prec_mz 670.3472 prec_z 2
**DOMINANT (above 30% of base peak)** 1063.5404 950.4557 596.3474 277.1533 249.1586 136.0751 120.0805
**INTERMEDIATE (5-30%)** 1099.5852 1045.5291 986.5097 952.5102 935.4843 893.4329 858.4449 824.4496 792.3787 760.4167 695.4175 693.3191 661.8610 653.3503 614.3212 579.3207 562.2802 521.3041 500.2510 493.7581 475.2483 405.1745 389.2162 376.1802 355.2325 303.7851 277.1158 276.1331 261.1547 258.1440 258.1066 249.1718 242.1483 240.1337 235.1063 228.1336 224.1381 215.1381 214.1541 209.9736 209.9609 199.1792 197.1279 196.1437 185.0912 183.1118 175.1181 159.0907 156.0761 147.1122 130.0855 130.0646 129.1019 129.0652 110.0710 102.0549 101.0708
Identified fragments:
147.1122  y1 +K
261.1547  y2 +N
376.1802  y3 +D
475.2483  y4 +V
562.2802  y5 +S
693.3191  y6 +M
893.4329  y8 +TV
950.4557  y9 +G
1063.5404  y10 +L
277.1533  b2 +LY
129.1019  y1-H2O
130.0855  y1-NH3
1045.5291  y10-H2O
249.1586  a2
240.1337  internal GTV-H2O
258.1440  internal GTV
136.0751  Y immonium
Best match: LYLGTVMSVDNK (0.99)
Mods: none
Formula: C59H98N14O19S
Precursor mass error: -4.1 ppm
Explained intensity: 47%
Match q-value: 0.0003
Protein match: Uncharacterized protein LOC116303199 (LOC116303199, A0A6P8IQL5)
Precursor neutral mass: 1338.680 Da
Stretches of unproven order: L1-Y2, T5-V6

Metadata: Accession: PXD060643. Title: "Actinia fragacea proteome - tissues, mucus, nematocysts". Species: Actinia fragacea. Digested with trypsin. The mass spectrometer used was Q Exactive HF, with HCD as the fragmentation method.